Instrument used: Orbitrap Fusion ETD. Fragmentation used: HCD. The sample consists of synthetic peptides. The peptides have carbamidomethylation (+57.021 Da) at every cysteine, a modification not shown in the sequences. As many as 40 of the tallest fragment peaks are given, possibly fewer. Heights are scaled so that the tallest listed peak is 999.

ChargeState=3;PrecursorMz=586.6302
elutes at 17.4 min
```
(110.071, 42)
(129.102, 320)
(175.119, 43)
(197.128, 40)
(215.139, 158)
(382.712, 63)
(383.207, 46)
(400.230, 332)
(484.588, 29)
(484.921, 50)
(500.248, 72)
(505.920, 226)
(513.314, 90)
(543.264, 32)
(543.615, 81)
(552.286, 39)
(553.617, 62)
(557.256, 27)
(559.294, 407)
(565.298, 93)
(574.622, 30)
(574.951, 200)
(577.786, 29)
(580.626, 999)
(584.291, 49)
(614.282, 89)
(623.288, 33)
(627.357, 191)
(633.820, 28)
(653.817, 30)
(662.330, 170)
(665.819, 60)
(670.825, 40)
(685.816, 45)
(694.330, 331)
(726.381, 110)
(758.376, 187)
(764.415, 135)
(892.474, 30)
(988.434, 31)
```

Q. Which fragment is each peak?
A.
175.119  y1
400.230  y3
513.314  y4
627.357  y5
764.415  y6
382.712  y6++
892.474  y7
584.291  y9++
665.819  y10++
694.330  y11++
758.376  y12++
505.920  y12+++
543.615  y13+++
623.288  b10++
383.207  y3-NH3
552.286  y9-CH4SO++
633.820  y10-CH4SO++
662.330  y11-CH4SO++
685.816  y11-NH3++
726.381  y12-CH4SO++
557.256  b9-H2O++
614.282  b10-H2O++
670.825  b11-H2O++
215.139  a2
565.298  precursor-CH4SO+++
580.626  precursor-H2O+++
110.071  imm(H)

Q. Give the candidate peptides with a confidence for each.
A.
* ELKGYM(+15.99)QQHNIPQR (prob. 99%)